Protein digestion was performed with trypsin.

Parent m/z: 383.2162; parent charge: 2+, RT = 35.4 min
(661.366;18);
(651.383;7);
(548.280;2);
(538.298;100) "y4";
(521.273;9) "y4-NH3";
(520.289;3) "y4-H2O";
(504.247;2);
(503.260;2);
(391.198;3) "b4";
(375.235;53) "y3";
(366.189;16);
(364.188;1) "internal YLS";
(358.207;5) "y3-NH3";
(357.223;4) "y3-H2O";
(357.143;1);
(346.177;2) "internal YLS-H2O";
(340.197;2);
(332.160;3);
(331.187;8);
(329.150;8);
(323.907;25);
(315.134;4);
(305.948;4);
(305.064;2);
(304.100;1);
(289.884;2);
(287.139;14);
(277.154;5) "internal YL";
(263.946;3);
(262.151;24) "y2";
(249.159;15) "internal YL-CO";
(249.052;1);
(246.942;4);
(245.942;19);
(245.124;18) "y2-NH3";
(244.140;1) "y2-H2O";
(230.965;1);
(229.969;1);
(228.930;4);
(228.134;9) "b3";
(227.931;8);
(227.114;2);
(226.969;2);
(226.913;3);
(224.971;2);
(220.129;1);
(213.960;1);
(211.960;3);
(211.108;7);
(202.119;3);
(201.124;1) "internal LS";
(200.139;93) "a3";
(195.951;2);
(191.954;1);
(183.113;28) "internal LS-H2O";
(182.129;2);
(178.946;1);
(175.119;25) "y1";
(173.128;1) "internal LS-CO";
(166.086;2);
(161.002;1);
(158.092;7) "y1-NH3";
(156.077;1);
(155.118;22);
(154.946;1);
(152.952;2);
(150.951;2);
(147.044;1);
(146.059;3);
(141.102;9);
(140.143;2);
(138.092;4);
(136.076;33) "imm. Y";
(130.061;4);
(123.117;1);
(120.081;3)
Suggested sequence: GIGYLSR
Confidence: long shot, 30%
Runners-up: GGIYSLR (long shot, 25%)
Precursor neutral mass: 764.418 Da